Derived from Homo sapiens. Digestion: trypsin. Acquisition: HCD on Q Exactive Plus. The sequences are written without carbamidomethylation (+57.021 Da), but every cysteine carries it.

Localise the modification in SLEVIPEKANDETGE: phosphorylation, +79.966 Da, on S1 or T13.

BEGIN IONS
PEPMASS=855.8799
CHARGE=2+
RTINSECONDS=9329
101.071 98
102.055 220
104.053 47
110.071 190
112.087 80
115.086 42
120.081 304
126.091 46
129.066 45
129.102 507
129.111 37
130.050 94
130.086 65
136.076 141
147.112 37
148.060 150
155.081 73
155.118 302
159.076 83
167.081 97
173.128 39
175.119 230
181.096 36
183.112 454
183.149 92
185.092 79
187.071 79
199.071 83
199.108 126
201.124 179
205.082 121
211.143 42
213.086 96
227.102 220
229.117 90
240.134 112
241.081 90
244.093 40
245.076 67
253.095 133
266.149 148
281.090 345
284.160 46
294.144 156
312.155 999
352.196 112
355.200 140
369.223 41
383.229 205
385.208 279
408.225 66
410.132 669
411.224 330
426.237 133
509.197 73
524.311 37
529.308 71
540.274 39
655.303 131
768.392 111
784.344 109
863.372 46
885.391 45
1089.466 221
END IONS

Take b2 at 281.090, b3 at 410.132 and y10 at 1089.466: this evidence fits S1 and not T13. The modification is placed on S1, which gives S[+79.9663]LEVIPEKANDETGE.

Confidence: 0.99
What each peak is: 102.055: E immonium, 130.050: y1-H2O, 148.060: y1, 183.112: b2-H3PO4, 187.071: y2-H2O, 205.082: y2, 253.095: a2, 281.090: b2, 312.155: b3-H3PO4, 355.200: internal-PEK, 410.132: b3, 411.224: b4-H3PO4, 426.237: internal-PEKA, 509.197: b4, 524.311: b5-H3PO4, 540.274: internal-PEKAN, 655.303: internal-PEKAND, 863.372: y8, 1089.466: y10